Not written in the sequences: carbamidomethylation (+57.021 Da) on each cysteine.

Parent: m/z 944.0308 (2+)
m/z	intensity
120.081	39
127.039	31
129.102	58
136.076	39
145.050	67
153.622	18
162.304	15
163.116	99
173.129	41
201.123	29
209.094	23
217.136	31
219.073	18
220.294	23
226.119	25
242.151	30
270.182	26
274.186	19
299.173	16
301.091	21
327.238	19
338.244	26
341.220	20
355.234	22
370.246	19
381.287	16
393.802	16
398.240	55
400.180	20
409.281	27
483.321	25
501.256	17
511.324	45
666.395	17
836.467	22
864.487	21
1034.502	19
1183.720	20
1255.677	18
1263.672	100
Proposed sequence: GVIAGLIPSTNPTSTAIFK (good)
Mods: none; Formula: C86H143N21O26; Theoretical neutral mass: 1886.0513 Da; Precursor error: -2.3 ppm; Intensity explained: 37%; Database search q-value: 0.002
Peak identities:
| m/z | ion |
|---|---|
| 120.08 | immonium F |
| 129.10 | a2+ |
| 242.15 | int. IAG |
| 270.18 | b3+ |
| 341.22 | b4+ |
| 355.23 | int. IAGL |
| 370.25 | a5+ |
| 398.24 | b5+ |
| 511.32 | b6+ |
| 666.40 | y6+ |
| 864.49 | y8+ |
| 1263.67 | y12+ |

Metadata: Experimental condition: organism: Clostridium kluyveri-dominated enrichment culture; material: cell pellet; medium: mineral medium. Proteins were proteolysed with trypsin. Mass spectrometer Q Exactive, fragmentation HCD.